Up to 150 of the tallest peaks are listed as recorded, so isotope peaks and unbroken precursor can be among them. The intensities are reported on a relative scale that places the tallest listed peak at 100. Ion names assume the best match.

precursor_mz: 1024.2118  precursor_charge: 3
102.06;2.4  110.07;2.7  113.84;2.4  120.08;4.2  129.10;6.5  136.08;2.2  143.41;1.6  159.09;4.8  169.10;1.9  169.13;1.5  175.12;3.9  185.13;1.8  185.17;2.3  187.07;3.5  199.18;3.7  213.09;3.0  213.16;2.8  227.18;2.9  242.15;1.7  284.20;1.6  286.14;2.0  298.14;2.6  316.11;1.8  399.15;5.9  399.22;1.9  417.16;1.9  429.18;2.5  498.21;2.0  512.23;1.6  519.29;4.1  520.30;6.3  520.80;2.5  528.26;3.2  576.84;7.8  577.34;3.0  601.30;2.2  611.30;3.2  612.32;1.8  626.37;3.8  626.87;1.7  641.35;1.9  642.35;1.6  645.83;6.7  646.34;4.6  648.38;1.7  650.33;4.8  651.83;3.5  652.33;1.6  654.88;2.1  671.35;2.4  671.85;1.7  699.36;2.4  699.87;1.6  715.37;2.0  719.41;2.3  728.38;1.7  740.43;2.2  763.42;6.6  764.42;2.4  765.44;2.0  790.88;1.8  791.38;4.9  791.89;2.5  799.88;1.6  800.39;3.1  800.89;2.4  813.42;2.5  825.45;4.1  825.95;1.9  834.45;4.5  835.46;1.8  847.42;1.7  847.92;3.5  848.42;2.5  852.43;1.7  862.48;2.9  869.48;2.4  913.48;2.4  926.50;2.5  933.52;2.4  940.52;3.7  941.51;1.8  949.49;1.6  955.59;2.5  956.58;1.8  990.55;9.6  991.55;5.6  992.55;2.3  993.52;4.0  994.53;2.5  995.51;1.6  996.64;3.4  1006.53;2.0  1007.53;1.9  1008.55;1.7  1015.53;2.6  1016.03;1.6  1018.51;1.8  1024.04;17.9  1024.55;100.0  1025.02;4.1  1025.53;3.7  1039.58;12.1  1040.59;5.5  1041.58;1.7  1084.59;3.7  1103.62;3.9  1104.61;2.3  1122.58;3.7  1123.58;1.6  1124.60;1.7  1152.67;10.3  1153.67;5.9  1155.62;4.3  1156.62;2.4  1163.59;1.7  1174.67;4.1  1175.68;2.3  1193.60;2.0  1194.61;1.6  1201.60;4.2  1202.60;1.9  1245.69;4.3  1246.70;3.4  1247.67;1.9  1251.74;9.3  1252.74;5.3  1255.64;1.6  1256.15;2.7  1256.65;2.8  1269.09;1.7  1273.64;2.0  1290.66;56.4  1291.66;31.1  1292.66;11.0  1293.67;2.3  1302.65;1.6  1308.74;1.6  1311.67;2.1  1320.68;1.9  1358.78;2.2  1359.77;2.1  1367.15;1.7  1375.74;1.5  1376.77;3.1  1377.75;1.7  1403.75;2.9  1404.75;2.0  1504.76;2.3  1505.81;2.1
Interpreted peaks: 1290.66 = y12 | 1291.66 = y12 13C | 1039.58 = b10 | 1292.66 = y12 13C2 | 1152.67 = b11 | 1251.74 = b12 | 576.84 = b11^2 | 645.83 = y12^2 | 763.42 = y7 | 520.30 = b10^2 | 1153.67 = b11 13C | 1040.59 = b10 13C | 1252.74 = b12 13C | 650.33 = y6 | 646.34 = y12^2 13C | 834.45 = b16^2 | 825.45 = b16-H2O^2 | 519.29 = y5 | 993.52 = y9 | 175.12 = y1 | 626.37 = b12^2 | 940.52 = b9 | 1122.58 = y10 | 199.18 = a2 | 187.07 = int. GE | 528.26 = int. PAEMV | 577.34 = b11^2 13C | 1403.75 = y13 | 862.48 = y8 | 227.18 = b2 | 213.16 = int. VL | 298.14 = int. PAE | 520.80 = b10^2 13C | 994.53 = y9 13C | 869.48 = b8 | 102.06 = imm(E) | 764.42 = y7 13C | 719.41 = b14^2 | 185.17 = int. VL-CO | 1293.67 = y12 13C3 | 740.43 = b7 | 654.88 = b13^2 | 1311.67 = b25-NH3^2 | 286.14 = int. VGE | 1273.64 = y12-NH3 | 1193.60 = y11 | 1404.75 = y13 13C | 399.22 = int. VEAV | 169.10 = int. PA | 825.95 = b16-H2O^2 13C | 417.16 = int. GEET | 316.11 = int. GEE | 1308.74 = b13 | 1123.58 = y10 13C | 284.20 = b3 | 1194.61 = y11 13C
Matches: {"IIGNDKVEAVLVGEETIPAEMVIMSTGVR": "very high, 99%"}
Mods: none | Calculated monoisotopic mass: 3069.6090 Da | Precursor mass error: +1.5 ppm | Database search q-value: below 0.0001 | Taxon: Methanococcus maripaludis

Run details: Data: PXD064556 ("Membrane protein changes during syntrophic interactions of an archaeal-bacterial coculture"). The study's record names Nitratidesulfovibrio vulgaris str. Hildenborough and Methanococcus maripaludis S2. Conditions of this sample: material: whole cells; medium: CCMA medium, anaerobic, 37 °C; time: stationary phase. Peptides were produced with trypsin as the protease. The peptide ions were fragmented by HCD; the mass spectrometer was Orbitrap Exploris 480.